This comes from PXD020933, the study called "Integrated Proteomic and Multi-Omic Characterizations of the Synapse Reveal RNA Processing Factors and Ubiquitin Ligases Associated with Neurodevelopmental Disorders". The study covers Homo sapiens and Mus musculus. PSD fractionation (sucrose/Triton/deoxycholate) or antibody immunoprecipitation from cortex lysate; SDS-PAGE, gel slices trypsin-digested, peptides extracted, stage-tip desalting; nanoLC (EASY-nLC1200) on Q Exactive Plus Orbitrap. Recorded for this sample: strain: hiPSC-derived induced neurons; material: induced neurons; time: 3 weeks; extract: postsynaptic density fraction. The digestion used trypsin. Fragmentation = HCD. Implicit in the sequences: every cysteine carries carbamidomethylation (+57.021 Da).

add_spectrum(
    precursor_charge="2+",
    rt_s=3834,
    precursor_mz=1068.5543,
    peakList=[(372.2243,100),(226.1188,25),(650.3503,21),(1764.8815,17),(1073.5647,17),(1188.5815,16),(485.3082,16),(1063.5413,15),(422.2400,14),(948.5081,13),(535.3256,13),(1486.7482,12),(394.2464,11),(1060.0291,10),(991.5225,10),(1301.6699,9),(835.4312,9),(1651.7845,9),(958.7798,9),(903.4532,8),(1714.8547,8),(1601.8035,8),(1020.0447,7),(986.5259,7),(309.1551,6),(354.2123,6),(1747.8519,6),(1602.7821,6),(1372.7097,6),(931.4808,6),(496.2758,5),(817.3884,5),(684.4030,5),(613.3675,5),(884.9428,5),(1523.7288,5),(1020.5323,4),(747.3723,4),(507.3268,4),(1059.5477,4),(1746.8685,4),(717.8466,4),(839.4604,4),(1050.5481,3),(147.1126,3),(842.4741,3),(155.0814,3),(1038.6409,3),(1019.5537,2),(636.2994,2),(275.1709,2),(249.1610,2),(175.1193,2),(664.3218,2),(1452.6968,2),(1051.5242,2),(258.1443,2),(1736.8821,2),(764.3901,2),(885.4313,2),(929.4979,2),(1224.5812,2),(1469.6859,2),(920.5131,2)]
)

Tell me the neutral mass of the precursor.
2135.094 Da, from (m/z − 1.00728) × 2.

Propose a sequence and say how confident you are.
PGPGLLDNAIDSGSSAAQLPQK
Posterior probability: 99%

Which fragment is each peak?
y1 +K = 147.11, y2 +Q = 275.17, y3 +P = 372.22, y4 +L = 485.31, y5 +Q = 613.37, y6 +A = 684.40, y8 +SA = 842.47, y9 +S = 929.50, y10 +G = 986.53, y11 +S = 1073.56, y12 +D = 1188.58, y13 +I = 1301.67, y14 +A = 1372.71, y15 +N = 1486.75, y17 +LD = 1714.85, y20^2 +PGL = 991.52, b2 +PG = 155.08, b4 +PG = 309.16, b5 +L = 422.24, b6 +L = 535.33, b7 +D = 650.35, b8 +N = 764.39, b9 +A = 835.43, b10 +I = 948.51, b11 +D = 1063.54, b16 = 1452.70, b17 +A = 1523.73, b18 +Q = 1651.78, b19 +L = 1764.88, y2-17 = 258.14, y3-18 = 354.21, b8-17 = 747.37, b10-17 = 931.48, b19-18 = 1746.87, b19-17 = 1747.85, a5 = 394.25, a6 = 507.33, a10 = 920.51, a19 = 1736.88, p-18^2 = 1059.55, p-17^2 = 1060.03, internal PQ = 226.12, internal PGLLD = 496.28

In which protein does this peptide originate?
Syndecan-3 (SDC3, O75056, Homo sapiens), residues 356 to 377.

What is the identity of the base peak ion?
The identity of the m/z 372.2243 peak is y3: the last 3 residues (PQK), charge 1+.

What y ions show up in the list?
y1, y2, y3, y4, y5, y6, y8, y9, y10, y11, y12, y13, y14, y15, y17 and y20.

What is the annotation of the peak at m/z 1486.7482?
m/z 1486.7482 is identified as y15, representing the last 15 residues (NAIDSGSSAAQLPQK), charge 1+.